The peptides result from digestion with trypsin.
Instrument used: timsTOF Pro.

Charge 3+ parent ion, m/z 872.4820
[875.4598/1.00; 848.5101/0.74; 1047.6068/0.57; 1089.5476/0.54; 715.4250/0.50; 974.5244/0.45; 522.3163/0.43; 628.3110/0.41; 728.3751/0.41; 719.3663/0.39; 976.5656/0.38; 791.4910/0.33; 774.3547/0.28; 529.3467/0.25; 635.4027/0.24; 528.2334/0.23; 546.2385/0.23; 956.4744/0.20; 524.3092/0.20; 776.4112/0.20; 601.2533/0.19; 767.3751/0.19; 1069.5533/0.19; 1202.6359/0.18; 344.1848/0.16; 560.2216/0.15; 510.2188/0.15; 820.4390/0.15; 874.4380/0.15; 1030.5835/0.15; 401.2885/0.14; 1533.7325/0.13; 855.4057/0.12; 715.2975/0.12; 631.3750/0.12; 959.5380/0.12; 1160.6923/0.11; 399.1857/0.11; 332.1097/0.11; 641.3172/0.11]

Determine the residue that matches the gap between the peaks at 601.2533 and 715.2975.
Subtraction gives 114.0442, which matches the residue mass of asparagine (N) (114.0429).

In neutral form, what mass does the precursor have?
In daltons, 2614.424, from (m/z − 1.00728) × 3.

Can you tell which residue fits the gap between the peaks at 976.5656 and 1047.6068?
The residue matching the gap of 71.0412 is alanine (A), residue mass 71.0371.

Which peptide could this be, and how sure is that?
NDEELNKLLEGVTIAQGGVLPHIR
Probability: 0.99
Other possibilities: none in contention

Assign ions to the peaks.
  522.3163 y4
  524.3092 y10(2+)
  601.2533 b5
  628.3110 b11(2+)
  631.3750 y12(2+)
  635.4027 y5
  715.2975 b6
  719.3663 b13-18(2+)
  728.3751 b13(2+)
  776.4112 b14-17(2+)
  791.4910 y7
  820.4390 b15(2+)
  848.5101 y8
  875.4598 b16-18(2+)
  956.4744 b8
  959.5380 y9-17
  976.5656 y9
  1030.5835 y10-17
  1047.6068 y10
  1069.5533 b9
  1160.6923 y11